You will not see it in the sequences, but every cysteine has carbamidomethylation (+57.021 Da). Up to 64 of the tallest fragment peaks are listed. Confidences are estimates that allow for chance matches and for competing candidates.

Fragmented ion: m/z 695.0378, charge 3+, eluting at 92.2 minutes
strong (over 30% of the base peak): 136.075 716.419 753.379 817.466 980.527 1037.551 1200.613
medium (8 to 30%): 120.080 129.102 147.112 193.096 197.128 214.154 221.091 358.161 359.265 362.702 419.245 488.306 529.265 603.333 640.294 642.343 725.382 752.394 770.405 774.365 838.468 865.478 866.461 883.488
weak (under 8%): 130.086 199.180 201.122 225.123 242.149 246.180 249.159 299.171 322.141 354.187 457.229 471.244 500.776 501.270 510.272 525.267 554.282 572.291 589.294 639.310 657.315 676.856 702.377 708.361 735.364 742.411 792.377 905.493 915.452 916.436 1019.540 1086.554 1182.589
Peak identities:
147.112: y1 +K
246.180: y2 +V
359.265: y3 +L
488.306: y4 +E
603.333: y5 +D
716.419: y6 +L
817.466: y7 +T
980.527: y8 +Y
1037.551: y9 +G
1200.613: y10 +Y
242.149: b2 +QL
299.171: b3 +G
657.315: b6 +KDD
770.405: b7 +I
883.488: b8 +L
129.102: y1-H2O
130.086: y1-NH3
1019.540: y9-H2O
510.272: y9-H2O^2
225.123: b2-NH3
525.267: b5-NH3
639.310: b6-H2O
640.294: b6-NH3
752.394: b7-H2O
753.379: b7-NH3
865.478: b8-H2O
866.461: b8-NH3
1086.554: b10-NH3
214.154: a2
742.411: a7
193.096: internal-YG-CO
221.091: internal-YG
322.141: internal-GYT
358.161: internal-LDE
457.229: internal-DDIL
471.244: internal-LDEL
136.075: imm Y
Suggested sequence: QLGKDDILYGYTLDELVK [0.99]
Formula: C95H151N21O31
Calculated monoisotopic mass: 2082.0885 Da
Precursor error: +1.5 ppm
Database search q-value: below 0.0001
Protein match: superoxide dismutase (KIW84_053281, A0A9D4WUN8)
Location: 88-105
Protein's organism: Pisum sativum
Order not shown by the fragments: Q1-L2, K4-D6

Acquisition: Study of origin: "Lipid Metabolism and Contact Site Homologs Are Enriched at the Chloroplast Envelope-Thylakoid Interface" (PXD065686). Sample: Lathyrus oleraceus. The study asks how lipids move from the chloroplast envelope to the thylakoid membrane, testing for direct membrane contacts. Pea chloroplast membranes were split into inner envelope and thylakoid fractions and then separated on continuous sucrose gradients. Serial gradient fractions were profiled by proteomics to find proteins enriched in an intermediate-density membrane population. Proteins were subjected to digestion with trypsin. MS/MS acquired on Orbitrap Eclipse.